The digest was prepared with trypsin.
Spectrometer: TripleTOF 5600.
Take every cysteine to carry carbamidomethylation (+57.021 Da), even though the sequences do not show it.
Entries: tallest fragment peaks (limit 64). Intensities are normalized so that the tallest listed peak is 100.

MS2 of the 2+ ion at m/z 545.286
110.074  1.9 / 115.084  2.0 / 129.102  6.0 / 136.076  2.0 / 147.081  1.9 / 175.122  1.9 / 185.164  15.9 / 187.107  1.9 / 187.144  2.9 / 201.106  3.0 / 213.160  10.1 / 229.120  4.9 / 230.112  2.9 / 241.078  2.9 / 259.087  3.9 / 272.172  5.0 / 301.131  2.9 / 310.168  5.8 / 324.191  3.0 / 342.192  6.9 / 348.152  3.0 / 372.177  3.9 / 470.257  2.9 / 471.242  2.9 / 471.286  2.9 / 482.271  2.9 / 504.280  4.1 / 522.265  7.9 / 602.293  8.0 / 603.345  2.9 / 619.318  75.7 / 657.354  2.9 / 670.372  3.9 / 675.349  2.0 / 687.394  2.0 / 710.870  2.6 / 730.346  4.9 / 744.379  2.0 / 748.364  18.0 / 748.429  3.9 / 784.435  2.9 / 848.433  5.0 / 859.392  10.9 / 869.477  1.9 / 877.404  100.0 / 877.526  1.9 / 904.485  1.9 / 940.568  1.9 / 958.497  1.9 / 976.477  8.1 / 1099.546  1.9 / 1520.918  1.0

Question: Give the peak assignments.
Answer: {"y1+ +R": 175.122, "y2+ +P": 272.172, "y4+ +YS": 522.265, "y5+ +P": 619.318, "y5++": 310.168, "y6+ +E": 748.364, "y7+ +E": 877.404, "y8+ +V": 976.477, "b2+ +LV": 213.160, "b4+ +EE": 471.242, "y5-NH3+": 602.293, "y6-H2O+": 730.346, "y7-H2O+": 859.392, "b3-H2O+": 324.191, "a2+": 185.164, "internal VE": 229.120, "internal PYS": 348.152, "Y immonium": 136.076}

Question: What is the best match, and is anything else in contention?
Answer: LVEEPYSPR
Confidence: 0.99
Could also be: nothing close

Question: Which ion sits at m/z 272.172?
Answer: mz=272.172; ion=y2+; description=the last 2 residues (PR), charge 1+

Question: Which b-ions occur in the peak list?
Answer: b2 and b4.

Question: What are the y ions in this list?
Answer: y1, y2, y4, y5, y6, y7 and y8.